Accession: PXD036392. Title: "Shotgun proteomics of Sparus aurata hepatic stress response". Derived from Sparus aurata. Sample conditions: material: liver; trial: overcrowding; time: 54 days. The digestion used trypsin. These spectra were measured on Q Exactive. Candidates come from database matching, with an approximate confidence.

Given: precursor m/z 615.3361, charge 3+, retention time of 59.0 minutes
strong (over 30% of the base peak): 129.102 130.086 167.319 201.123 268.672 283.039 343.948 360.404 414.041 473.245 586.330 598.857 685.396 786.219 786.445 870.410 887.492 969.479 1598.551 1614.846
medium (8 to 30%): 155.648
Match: KVDQAGSASITTVLSNPR
Match confidence: very likely
Molecular formula: C77H134N24O28; Calculated monoisotopic mass: 1842.9799 Da; Bonds covered: 5 of 17; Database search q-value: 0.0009; Taxon: Sparus aurata; Measured neutral mass: 1842.986 Da; Residues the ladder does not order: K1-I10, S15-R18
Fragment ions: 586.330 is y5+; 473.245 is y4+; 685.396 is y6+; 786.445 is y7+; 887.492 is y8+